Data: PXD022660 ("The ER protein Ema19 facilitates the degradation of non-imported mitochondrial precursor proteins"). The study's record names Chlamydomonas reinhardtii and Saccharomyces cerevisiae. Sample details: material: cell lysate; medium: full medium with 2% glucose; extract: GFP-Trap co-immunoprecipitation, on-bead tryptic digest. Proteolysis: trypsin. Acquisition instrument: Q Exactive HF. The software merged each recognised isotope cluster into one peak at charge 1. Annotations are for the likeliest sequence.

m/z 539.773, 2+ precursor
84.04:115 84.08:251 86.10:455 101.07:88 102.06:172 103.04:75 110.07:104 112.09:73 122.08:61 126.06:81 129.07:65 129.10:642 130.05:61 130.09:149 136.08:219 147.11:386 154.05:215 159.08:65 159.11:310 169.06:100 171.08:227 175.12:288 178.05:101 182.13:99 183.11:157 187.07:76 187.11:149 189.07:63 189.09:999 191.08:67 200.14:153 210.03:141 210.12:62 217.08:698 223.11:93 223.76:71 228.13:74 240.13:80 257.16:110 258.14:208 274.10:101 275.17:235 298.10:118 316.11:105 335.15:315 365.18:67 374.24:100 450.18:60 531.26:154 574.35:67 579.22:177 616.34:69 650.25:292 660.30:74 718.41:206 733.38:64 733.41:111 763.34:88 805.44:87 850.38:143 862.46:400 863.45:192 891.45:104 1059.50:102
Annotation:
- Imm-E-H2O, 84.04
- Imm-K-NH3, 84.08
- Imm-L/I, 86.10
- Imm-Q, 101.07
- Imm-E, 102.06
- y1-H2O, 129.10
- y1-NH3, 130.09
- y1, 147.11
- a2, 189.09
- b2, 217.08
- y2-H2O, 257.16
- y2-NH3, 258.14
- b3, 274.10
- y2, 275.17
- y3, 374.24
- precursor-NH3++, 531.26
- y5, 574.35
- y7, 718.41
- y8, 805.44
- y9, 862.46
Top candidate: SEGSGSSLVQK (confident, 99%)
Bond coverage: 7 of 10 | Species: Saccharomyces cerevisiae | Neutral mass: 1077.531 Da | Residues the ladder does not order: S1-E2, G5-S6, S7-L8